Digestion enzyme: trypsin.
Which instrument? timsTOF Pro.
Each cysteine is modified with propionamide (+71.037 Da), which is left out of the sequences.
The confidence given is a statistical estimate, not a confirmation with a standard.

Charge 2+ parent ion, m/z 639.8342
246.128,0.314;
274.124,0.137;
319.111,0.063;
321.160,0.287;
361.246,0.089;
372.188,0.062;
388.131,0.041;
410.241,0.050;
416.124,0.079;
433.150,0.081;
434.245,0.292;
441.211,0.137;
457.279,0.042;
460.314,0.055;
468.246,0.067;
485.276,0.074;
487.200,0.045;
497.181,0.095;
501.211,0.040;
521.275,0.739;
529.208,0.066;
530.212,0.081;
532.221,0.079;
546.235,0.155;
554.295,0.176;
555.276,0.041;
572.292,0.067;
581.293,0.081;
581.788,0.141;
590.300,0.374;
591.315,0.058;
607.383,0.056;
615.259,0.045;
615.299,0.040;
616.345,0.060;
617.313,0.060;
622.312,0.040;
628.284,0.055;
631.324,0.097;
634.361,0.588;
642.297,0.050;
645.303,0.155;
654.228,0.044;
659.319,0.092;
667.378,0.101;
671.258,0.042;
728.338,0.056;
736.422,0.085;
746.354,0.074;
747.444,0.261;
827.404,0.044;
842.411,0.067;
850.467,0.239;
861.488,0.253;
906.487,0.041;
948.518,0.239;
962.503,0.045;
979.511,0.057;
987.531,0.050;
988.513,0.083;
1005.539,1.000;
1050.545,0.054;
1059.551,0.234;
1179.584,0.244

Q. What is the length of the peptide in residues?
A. It has 11 residues.

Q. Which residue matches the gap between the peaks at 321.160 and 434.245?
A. The residue matching the gap of 113.085 is leucine or isoleucine (L/I), residue mass 113.084.

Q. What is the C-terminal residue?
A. It is lysine (K).

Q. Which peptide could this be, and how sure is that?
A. VCGSNLLSICK (0.99)

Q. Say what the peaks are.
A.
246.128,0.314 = a2;
274.124,0.137 = b2;
319.111,0.063 = ?;
321.160,0.287 = y2;
361.246,0.089 = ?;
372.188,0.062 = internal GSNL;
388.131,0.041 = ?;
410.241,0.050 = ?;
416.124,0.079 = ?;
433.150,0.081 = internal CGSN;
434.245,0.292 = y3;
441.211,0.137 = ?;
457.279,0.042 = ?;
460.314,0.055 = ?;
468.246,0.067 = ?;
485.276,0.074 = ?;
487.200,0.045 = ?;
497.181,0.095 = ?;
501.211,0.040 = ?;
521.275,0.739 = y4;
529.208,0.066 = ?;
530.212,0.081 = ?;
532.221,0.079 = b5;
546.235,0.155 = ?;
554.295,0.176 = ?;
555.276,0.041 = ?;
572.292,0.067 = ?;
581.293,0.081 = y10-H2O 2+;
581.788,0.141 = y10-NH3 2+;
590.300,0.374 = y10 2+;
591.315,0.058 = ?;
607.383,0.056 = ?;
615.259,0.045 = ?;
615.299,0.040 = ?;
616.345,0.060 = y5-H2O;
617.313,0.060 = ?;
622.312,0.040 = ?;
628.284,0.055 = b6-NH3;
631.324,0.097 = parent-NH3 2+;
634.361,0.588 = y5;
642.297,0.050 = ?;
645.303,0.155 = b6;
654.228,0.044 = ?;
659.319,0.092 = ?;
667.378,0.101 = ?;
671.258,0.042 = ?;
728.338,0.056 = ?;
736.422,0.085 = ?;
746.354,0.074 = ?;
747.444,0.261 = y6;
827.404,0.044 = b8-H2O;
842.411,0.067 = ?;
850.467,0.239 = ?;
861.488,0.253 = y7;
906.487,0.041 = ?;
948.518,0.239 = y8;
962.503,0.045 = ?;
979.511,0.057 = ?;
987.531,0.050 = y9-H2O;
988.513,0.083 = y9-NH3;
1005.539,1.000 = y9;
1050.545,0.054 = ?;
1059.551,0.234 = ?;
1179.584,0.244 = y10

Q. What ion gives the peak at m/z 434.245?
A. The m/z 434.245 peak is y3, meaning the last 3 residues (ICK), charge 1+.

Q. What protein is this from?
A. Myelin proteolipid protein (PLP1, P60201), residues 219 to 229.

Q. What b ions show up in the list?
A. b2, b5 and b6.